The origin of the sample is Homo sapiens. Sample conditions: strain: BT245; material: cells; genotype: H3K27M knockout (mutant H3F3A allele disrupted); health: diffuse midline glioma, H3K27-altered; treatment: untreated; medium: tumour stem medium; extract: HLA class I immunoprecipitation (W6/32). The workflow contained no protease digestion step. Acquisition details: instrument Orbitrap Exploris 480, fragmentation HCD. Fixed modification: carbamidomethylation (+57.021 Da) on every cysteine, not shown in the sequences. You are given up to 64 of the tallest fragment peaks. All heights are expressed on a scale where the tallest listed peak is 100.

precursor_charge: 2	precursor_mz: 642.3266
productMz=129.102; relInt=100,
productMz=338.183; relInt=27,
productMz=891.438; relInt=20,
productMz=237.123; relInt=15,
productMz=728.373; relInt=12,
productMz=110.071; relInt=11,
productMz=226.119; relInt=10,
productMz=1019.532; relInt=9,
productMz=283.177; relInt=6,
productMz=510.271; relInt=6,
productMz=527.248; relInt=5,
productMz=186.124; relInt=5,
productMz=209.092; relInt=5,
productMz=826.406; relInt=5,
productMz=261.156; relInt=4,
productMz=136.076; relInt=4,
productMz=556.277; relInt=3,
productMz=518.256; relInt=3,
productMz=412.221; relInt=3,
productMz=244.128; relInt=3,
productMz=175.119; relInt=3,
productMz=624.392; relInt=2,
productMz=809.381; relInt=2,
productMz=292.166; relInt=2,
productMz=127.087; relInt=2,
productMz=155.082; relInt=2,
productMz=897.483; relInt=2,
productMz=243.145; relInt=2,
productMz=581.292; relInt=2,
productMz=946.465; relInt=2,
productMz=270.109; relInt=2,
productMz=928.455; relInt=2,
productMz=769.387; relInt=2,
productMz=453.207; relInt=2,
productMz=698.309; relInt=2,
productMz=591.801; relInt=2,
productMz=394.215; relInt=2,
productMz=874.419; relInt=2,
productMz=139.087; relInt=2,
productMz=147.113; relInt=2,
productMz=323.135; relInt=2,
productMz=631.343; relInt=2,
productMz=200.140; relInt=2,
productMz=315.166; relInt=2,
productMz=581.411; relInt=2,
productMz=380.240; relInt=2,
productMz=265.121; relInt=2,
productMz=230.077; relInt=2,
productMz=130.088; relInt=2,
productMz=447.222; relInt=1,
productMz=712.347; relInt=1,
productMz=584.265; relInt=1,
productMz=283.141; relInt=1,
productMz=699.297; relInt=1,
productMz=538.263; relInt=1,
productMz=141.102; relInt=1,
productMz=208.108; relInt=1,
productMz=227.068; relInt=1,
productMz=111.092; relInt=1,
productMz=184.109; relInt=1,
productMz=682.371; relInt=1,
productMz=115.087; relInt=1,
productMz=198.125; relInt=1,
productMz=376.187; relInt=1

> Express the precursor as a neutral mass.
From (m/z − 1.00728) × 2 we get 1282.639 Da.

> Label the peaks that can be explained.
y2 (338.183), y6 (891.438), a2 (237.123), y5 (728.373), y7 (1019.532), y7++ (510.271), imm. Y (136.076), b4 (556.277), y1 (175.119), b7 (946.465), b7-H2O (928.455), y3 (453.207), y8++ (591.801), b2 (265.121), b4-H2O (538.263), b3-NH3 (376.187)

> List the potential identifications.
- TYKYFKDYR	almost certain

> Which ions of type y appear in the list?
y1, y2, y3, y5, y6, y7 and y8.